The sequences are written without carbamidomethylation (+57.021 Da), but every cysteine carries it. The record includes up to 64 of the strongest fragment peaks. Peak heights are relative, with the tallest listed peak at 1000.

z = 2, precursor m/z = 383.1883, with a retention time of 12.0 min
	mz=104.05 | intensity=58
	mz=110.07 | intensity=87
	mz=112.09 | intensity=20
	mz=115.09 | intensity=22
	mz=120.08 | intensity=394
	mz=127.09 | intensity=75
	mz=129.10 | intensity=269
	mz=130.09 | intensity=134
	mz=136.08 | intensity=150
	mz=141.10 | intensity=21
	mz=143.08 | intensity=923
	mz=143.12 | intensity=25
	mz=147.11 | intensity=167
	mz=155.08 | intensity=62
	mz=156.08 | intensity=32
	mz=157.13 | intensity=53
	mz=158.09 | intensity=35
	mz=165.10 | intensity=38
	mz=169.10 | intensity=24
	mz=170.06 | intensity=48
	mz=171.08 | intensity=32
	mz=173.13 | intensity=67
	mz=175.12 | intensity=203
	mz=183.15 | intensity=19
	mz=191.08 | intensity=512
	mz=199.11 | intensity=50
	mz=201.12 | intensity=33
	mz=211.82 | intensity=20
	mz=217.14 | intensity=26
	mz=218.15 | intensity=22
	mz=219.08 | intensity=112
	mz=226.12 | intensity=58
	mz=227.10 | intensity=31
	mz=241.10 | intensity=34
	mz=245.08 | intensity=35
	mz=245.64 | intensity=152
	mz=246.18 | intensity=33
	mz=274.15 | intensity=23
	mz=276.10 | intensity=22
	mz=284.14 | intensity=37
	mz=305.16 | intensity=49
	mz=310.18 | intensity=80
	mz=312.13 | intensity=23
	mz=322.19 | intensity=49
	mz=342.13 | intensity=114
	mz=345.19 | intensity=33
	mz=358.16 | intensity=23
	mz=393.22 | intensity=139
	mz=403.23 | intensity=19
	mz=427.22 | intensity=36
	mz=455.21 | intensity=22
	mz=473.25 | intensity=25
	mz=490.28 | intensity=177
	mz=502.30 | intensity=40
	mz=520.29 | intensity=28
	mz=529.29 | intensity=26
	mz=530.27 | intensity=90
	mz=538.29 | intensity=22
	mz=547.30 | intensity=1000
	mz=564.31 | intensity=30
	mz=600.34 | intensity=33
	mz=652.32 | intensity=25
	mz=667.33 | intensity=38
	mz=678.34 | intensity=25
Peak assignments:
| m/z | ion |
|---|---|
| 175.12 | y1 |
| 322.19 | y2 |
| 393.22 | y3 |
| 490.28 | y4 |
| 245.64 | y4^2 |
| 547.30 | y5 |
| 274.15 | y5^2 |
| 678.34 | y6 |
| 219.08 | b2 |
| 276.10 | b3 |
| 158.09 | y1-17 |
| 305.16 | y2-17 |
| 473.25 | y4-17 |
| 530.27 | y5-17 |
| 191.08 | a2 |
| 127.09 | internal GP-28 |
| 141.10 | internal PA-28 |
| 155.08 | internal GP |
| 169.10 | internal PA |
| 226.12 | internal GPA |
| 104.05 | M immonium |
| 112.09 | R-17 immonium |
| 120.08 | F immonium |
Call: SMGPAFR
Match confidence: near certain
Molecular formula: C33H52N10O9S | Calculated monoisotopic mass: 764.3639 Da | Explained intensity: 53% | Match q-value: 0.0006 | Taxon: Saccharomyces cerevisiae | Observed mass: 764.362 Da | Termini: one end was not made by the enzyme | Order taken from the database: none

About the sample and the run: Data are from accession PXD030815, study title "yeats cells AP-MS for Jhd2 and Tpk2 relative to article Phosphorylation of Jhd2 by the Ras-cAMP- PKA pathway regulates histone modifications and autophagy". The origin of the sample is Saccharomyces cerevisiae. The study asks how glucose availability, via the Ras-cAMP-PKA pathway, regulates histone H3K4 trimethylation through phosphorylation of the demethylase Jhd2 by the PKA subunit Tpk2. Affinity purification-mass spectrometry of tagged Jhd2 and Tpk2 from yeast was used to find interacting proteins and to map Jhd2 phosphorylation sites (S321, S340). Conditions of this sample: material: affinity-purified protein complexes from cell lysate; medium: YPD rich medium; time: grown to OD600 1.0; extract: anti-FLAG or IgG bead affinity purification, on-bead trypsin digest. Enzyme used for proteolysis: trypsin. The peptide ions were fragmented by HCD; the mass spectrometer was Q Exactive HF.